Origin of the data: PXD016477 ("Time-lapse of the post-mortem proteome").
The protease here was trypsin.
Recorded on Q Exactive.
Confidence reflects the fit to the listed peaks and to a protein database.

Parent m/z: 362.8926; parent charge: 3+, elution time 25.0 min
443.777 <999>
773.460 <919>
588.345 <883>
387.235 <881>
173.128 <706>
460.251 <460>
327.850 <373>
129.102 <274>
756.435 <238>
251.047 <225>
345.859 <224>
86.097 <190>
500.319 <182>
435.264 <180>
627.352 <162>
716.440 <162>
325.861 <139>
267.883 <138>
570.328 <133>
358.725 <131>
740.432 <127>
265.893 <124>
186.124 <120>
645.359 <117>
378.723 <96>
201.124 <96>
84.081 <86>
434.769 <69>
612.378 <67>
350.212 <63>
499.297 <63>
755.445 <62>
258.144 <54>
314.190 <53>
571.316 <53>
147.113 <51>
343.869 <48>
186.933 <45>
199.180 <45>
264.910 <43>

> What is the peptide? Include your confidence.
1. SLIGKKGQQK	99%

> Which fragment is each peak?
y8^2+ = 443.777; y7 = 773.460; y5 = 588.345; y7^2+ = 387.235; a2 = 173.128; y4 = 460.251; y1-18 = 129.102; y7-17 = 756.435; imm. L/I = 86.097; y9^2+ = 500.319; y8-17^2+ = 435.264; y6 = 716.440; y6^2+ = 358.725; internal GK = 186.124; y7-17^2+ = 378.723; b2 = 201.124; imm. K-17 = 84.081; y6-17^2+ = 350.212; y2-17 = 258.144; y5-17 = 571.316; y1 = 147.113

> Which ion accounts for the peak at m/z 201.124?
At m/z 201.124 the ion is b2, which denotes the first 2 residues (SL), charge 1+.

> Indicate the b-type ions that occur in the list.
b2.

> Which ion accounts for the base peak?
What appears at m/z 443.777 is y8^2+, namely the last 8 residues (IGKKGQQK), charge 2+.